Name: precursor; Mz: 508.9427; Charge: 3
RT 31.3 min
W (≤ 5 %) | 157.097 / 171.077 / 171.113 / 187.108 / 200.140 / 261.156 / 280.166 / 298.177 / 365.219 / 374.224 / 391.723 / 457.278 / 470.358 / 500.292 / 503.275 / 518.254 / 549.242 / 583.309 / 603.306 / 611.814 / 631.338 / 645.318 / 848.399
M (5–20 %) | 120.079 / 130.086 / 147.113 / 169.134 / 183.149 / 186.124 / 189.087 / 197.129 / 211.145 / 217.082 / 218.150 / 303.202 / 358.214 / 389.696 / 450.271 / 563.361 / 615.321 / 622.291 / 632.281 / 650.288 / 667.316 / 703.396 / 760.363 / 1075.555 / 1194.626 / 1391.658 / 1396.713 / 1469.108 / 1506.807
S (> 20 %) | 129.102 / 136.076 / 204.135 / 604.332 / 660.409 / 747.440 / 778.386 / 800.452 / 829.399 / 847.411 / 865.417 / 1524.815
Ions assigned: {"y1 +K": 147.113, "y2 +G": 204.135, "y3 +V": 303.202, "y4 +F": 450.271, "y5 +L": 563.361, "y6 +P": 660.409, "y7 +S": 747.440, "y7 2+": 374.224, "b4": 549.242, "b5 +T": 650.288, "b6 +K": 778.386, "b6 2+": 389.696, "b7 +S": 865.417, "b9 +PL": 1075.555, "b10 2+ +F": 611.814, "y1-H2O": 129.102, "y1-NH3": 130.086, "y2-H2O": 186.124, "y2-NH3": 187.108, "y7-H2O 2+": 365.219, "b5-H2O": 632.281, "b7-H2O": 847.411, "b10-NH3 2+": 603.306, "a5": 622.291, "precursor": 1524.815, "internal-VG": 157.097, "internal-PL-CO": 183.149, "internal-PL": 211.145, "internal-SPL-H2O": 280.166, "internal-SPL": 298.177, "internal-PLF": 358.214, "internal-PLFV": 457.278, "internal-RNTK": 500.292, "imm F": 120.079, "imm Y": 136.076}
First choice: YDRNTKSPLFVGK (99%)
Modified residues: none; Chemical formula: C69H109N19O20; Monoisotopic mass: 1523.8096 Da; Error: -2.2 ppm; Intensity explained: 66%; Observed mass: 1523.806 Da; Order not fixed by the main ion series: Y1-N4

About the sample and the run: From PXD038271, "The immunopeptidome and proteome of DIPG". Taxon: Homo sapiens. Protease treatment was omitted before the peptides were measured.